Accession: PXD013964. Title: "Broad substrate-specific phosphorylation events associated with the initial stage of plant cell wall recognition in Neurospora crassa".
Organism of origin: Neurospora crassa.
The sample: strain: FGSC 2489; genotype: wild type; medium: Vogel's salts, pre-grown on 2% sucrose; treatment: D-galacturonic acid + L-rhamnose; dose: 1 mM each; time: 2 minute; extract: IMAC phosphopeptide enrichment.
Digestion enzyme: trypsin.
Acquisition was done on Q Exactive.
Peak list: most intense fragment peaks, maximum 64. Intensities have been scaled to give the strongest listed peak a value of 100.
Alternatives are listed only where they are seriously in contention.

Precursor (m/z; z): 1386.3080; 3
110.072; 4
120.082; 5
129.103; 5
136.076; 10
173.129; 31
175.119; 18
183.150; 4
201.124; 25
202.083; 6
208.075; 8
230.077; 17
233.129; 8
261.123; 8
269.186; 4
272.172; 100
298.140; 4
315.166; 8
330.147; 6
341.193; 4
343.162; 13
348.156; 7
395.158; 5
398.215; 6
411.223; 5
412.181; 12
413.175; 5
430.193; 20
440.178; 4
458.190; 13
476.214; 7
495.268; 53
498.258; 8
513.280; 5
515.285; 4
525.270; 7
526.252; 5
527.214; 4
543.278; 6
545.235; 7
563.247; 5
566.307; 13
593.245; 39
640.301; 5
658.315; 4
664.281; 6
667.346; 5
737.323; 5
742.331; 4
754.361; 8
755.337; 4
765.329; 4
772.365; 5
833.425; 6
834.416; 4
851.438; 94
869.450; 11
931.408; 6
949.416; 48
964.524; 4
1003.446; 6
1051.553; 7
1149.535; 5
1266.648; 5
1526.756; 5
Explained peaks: 175.119 y1 +R | 272.172 y2 +P | 593.245 y5 +PGS[+79.9663] | 664.281 y6 +A | 765.329 y7 +T | 949.416 y9 +PS | 1149.535 y11 +SI | 201.124 b2 +SL | 315.166 b3 +N | 430.193 b4 +D | 543.278 b5 +L | 341.193 y3-H3PO4 | 398.215 y4-H3PO4 | 495.268 y5-H3PO4 | 566.307 y6-H3PO4 | 667.346 y7-H3PO4 | 851.438 y9-H3PO4 | 931.408 y9-H2O | 964.524 y10-H3PO4 | 1051.553 y11-H3PO4 | 1266.648 y13-H3PO4 | 755.337 y14-H2O 2+ | 1526.756 y15-H3PO4 | 298.140 b3-NH3 | 412.181 b4-H2O | 525.270 b5-H2O | 526.252 b5-NH3 | 640.301 b6-H2O | 173.129 a2 | 515.285 a5 | 202.083 int. NS | 230.077 int. ND | 233.129 int. PY-CO | 261.123 int. PY | 330.147 int. SPY-H2O | 343.162 int. LND | 348.156 int. SPY | 458.190 int. NDLD | 476.214 int. PYSQ | 563.247 int. PYSQS | 110.072 immonium H | 120.082 immonium F | 136.076 immonium Y
Suggested sequence: SLNDLDGGIGGFGFTGQHNPIAYNSPYSQSIPSTAPGS[+79.9663]PR (90%)
Modified residues: phosphorylation on S38
Chemical formula: C179H267N50O63P
Share of listed intensity explained: 85%
Bond coverage: 11 of 39
Precursor neutral mass: 4155.902 Da